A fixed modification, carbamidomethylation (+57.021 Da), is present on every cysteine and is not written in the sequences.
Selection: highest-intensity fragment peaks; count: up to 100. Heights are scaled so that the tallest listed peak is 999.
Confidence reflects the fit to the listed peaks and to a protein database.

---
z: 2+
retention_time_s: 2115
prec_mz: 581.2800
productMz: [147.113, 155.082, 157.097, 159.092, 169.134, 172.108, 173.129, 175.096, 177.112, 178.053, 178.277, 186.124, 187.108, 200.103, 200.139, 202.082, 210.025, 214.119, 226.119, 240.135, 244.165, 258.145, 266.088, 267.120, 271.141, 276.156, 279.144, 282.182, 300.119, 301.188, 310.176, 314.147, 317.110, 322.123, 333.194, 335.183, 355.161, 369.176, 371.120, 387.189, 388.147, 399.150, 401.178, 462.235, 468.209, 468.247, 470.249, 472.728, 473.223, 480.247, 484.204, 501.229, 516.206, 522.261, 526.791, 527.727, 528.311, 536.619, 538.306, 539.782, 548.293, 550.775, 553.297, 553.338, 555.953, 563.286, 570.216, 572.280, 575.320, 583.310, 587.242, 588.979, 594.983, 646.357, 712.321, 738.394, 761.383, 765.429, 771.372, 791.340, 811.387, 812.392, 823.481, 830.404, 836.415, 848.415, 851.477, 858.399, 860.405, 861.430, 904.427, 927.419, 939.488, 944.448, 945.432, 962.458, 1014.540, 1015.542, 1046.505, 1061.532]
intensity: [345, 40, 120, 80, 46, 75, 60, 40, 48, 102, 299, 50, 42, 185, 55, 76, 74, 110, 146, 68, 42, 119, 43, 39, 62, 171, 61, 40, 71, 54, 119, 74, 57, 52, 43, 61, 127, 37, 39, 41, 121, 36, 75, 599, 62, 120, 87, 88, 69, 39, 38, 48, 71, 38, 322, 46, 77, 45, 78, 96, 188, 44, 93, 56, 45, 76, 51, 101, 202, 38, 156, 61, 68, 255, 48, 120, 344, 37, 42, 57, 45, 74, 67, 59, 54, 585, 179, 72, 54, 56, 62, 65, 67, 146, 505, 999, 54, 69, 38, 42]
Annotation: y1 = 147.113 | imm. W = 159.092 | a2 = 172.108 | VN-CO internal = 186.124 | b2 = 200.103 | NS internal = 202.082 | VN internal = 214.119 | y2-H2O = 258.145 | y2 = 276.156 | b3 = 314.147 | NSD internal = 317.110 | SDAI internal = 387.189 | NSDA internal = 388.147 | b4 = 401.178 | y3 = 462.235 | y8-H2O++ = 472.728 | y8-NH3++ = 473.223 | b5 = 516.206 | y9-H2O++ = 522.261 | b6-NH3 = 570.216 | prec-H2O++ = 572.280 | y4 = 575.320 | b6 = 587.242 | y5 = 646.357 | y6 = 761.383 | y7-H2O = 830.404 | y7 = 848.415 | y8-H2O = 944.448 | y8-NH3 = 945.432 | y8 = 962.458 | y9 = 1061.532
Likeliest peptide: [Carbamyl]-GVNSDAIWEK (fairly high)
Modified residues: carbamylation on the N-terminus
Molecular formula: C50H76N14O18
Calculated mass: 1160.5462 Da
Precursor error: -0.6 ppm
Intensity explained: 54%
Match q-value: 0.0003
Protein match: Tubulin monoglutamylase TTLL4 (TTLL4, Q14679)
Protein positions: 847-856
Residues whose order the peaks leave open: none

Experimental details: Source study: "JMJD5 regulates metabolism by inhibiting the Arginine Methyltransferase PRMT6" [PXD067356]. Organisms in this study: Homo sapiens and Mus musculus. Sample details: genotype: JMJD5 wild type. Proteolysis was carried out with trypsin. Instrument = Orbitrap Fusion Lumos; fragmentation = HCD.